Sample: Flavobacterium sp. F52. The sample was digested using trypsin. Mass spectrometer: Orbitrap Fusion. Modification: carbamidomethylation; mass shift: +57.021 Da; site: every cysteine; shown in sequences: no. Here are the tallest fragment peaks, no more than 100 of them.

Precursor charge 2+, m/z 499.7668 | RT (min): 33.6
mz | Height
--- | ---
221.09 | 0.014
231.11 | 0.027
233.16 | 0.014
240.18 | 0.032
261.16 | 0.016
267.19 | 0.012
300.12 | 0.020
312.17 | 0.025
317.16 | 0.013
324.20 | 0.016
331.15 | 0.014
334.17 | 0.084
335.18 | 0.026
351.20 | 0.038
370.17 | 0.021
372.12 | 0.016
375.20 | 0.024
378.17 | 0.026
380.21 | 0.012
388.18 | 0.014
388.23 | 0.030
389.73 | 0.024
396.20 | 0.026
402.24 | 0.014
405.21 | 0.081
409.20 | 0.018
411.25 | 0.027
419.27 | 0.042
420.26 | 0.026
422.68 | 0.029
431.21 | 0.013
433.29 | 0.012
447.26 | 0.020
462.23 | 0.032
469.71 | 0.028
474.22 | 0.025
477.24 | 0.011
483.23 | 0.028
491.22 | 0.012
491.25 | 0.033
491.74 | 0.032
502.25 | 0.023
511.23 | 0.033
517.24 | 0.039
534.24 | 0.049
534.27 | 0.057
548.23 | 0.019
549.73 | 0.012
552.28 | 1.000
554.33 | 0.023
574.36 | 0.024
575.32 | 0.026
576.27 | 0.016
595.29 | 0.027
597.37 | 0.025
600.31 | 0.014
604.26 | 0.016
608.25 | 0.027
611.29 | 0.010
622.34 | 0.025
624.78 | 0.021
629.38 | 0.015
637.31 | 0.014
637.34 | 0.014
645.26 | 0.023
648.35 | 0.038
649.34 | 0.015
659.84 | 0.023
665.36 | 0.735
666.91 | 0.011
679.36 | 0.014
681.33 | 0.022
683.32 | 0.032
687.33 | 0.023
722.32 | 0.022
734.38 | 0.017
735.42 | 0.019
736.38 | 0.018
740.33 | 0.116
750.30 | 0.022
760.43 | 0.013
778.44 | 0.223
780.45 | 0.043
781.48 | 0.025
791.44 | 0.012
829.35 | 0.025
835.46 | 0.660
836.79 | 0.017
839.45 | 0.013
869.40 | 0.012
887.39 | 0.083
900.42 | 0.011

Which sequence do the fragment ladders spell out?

Taking the precursor at m/z 499.7668 with its charge of 2+, we get a neutral mass of 997.519 Da.

Here is the y series, read from the C-terminus and starting from water plus a proton (19.018):
y? 405.21: +386.19 = an unresolved gap
y? 552.28: +147.07 = F
y? 665.36: +113.08 = L/I
y? 778.44: +113.08 = L/I
y? 835.46: +57.02 = G
What is left from the last y ion to MH+: 163.07 = Y

Reading the b ions from the N-terminus, with a proton (1.007) as the start:
b2 221.09: +220.08 = maybe G + Y; order not shown
b3 334.17: +113.08 = L/I
b4 447.26: +113.09 = L/I

Result: YGLLF[gap 386.19], incomplete where a mass is shown. Any L could be I.

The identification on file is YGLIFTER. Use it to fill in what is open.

386.19 Da is TER, whose residues add up to 386.191.
Its calculated mass is 997.523 Da, and the precursor gives 997.519.

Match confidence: high
Explained peaks: y(4) = 552.28, y(5) = 665.36, y(7) = 835.46, y(6) = 778.44, b(3) = 334.17, y(3) = 405.21, y(4)-H2O = 534.27, precursor-NH3++ = 491.25, int. FTE = 378.17, y(6)++ = 389.73, b(4) = 447.26, int. IF = 261.16, int. IF-CO = 233.16, b(2) = 221.09, y(3)-NH3 = 388.18, y(6)-H2O = 760.43